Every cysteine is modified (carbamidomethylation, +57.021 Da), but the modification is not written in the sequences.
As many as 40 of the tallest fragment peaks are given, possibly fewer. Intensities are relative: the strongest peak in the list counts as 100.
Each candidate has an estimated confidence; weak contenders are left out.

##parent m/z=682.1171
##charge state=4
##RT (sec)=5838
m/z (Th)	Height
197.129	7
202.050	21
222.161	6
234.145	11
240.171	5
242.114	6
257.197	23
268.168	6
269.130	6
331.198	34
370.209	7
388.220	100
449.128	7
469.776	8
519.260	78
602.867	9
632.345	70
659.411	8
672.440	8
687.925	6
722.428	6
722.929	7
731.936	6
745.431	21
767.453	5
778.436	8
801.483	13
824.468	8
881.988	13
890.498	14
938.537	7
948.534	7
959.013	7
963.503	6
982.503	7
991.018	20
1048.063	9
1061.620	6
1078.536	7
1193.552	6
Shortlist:
* KKPVALLM[+15.9949]HGLLGSADDW[+31.9898]LLMGPSK, 75%
* KKPVALLMH[+15.9949]GLLGSADDW[+31.9898]LLMGPSK, 10%
* anything else, 15%
Same sequence; the site is what is uncertain.
Source protein: Egg-specific protein (693022, Q17219)
Location: 232-256
Organism: Bombyx mori
Measured neutral mass: 2724.439 Da
Peak identities for the first candidate: 197.129 [PV internal], 234.145 [y2], 240.171 [b2-NH3], 242.114 [GPS internal], 257.197 [b2], 268.168 [PVA internal], 331.198 [y3], 370.209 [y4-H2O], 388.220 [y4], 449.128 [DDW[+31.9898] internal], 519.260 [y5], 602.867 [b11^2], 632.345 [y6], 659.411 [b12^2], 687.925 [b13^2], 722.428 [b14-H2O^2], 722.929 [b14-NH3^2], 745.431 [y7], 824.468 [b16^2], 881.988 [b17^2], 963.503 [y8], 982.503 [b18-NH3^2], 991.018 [b18^2], 1078.536 [y9], 1193.552 [y10]

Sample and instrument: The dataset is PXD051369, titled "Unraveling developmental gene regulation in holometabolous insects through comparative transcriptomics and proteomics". Sample species: Bombyx mori. Sample details: material: whole animal; time: egg, freshly laid (white); stage: egg. Protease for the digest: trypsin. Data were collected with HCD fragmentation on Orbitrap Exploris 480.